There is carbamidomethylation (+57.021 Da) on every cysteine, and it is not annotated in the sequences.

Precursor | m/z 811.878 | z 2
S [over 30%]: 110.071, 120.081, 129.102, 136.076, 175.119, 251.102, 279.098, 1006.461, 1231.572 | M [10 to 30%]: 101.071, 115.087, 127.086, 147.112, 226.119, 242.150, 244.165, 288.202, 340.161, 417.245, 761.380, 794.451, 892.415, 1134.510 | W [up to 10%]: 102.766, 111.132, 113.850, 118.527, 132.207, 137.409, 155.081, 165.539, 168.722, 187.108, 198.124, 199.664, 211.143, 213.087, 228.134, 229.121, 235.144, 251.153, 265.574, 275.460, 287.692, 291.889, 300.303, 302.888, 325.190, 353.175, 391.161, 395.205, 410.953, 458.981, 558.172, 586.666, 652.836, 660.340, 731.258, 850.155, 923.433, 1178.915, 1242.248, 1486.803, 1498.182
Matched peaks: y1 +R 175.119, y2 +L 288.202, y3 +E 417.245, y6 +TQD 761.380, y7 +M 892.415, y8 +N 1006.461, y9 +Q 1134.510, y10 +P 1231.572, b2 +N[Deamidated]Y 279.098, a2 251.102, internal PQ-CO 198.124, internal LP 211.143, internal PQ 226.119, internal PQN 340.161, immonium Q 101.071, immonium Y 136.076
Assignment: N[Deamidated]YLPQNMTQDELR (0.99)
Chemical formula: C68H107N19O25S | Calculated mass: 1621.7406 Da | Matched intensity: 48% | Cleavages seen: 9 of 12 | Protein: ELAV-like protein 1 (ELAVL1, Q15717) | Protein positions: 25-37

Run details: The material is from Homo sapiens. Sample conditions: clinical group: histologically normal; time: adult; material: monocytes; extract: basic reversed-phase peptide fractionation; method: basic reversed-phase fractionation, LTQ Orbitrap Velos; fraction: 19. The method of fragmentation was HCD.